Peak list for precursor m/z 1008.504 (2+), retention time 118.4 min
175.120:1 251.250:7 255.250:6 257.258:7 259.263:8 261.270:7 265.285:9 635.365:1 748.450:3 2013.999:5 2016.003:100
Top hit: [TMTpro]-TTQIPQWC[Carbamidomethyl]VEYMR
Confidence in the match: very likely
Alternatives: none in contention
Mods: a TMTpro tag on the N-terminus and carbamidomethylation on C8
Elemental formula: C83[13C]7H139N21[15N]2O25S2
Intensity explained: 68%
Backbone bonds with an ion: 3 of 12
Measured neutral mass: 2014.993 Da
Order taken from the database: T1-Q3, P5-M12
Matched peaks: y1 = 175.120; b3 = 635.365; b4 = 748.450; prec = 2016.003

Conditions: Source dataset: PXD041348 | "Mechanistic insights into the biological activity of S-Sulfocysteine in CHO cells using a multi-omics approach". The sample comes from Cricetulus griseus. Sample conditions: run type: fraction series; strain: CHO-K1 GS; material: cells; extract: tryptic peptides, high pH reversed-phase fraction; fraction: fraction 3. Enzyme used for proteolysis: trypsin. Measurements were performed with timsTOF Pro as the instrument.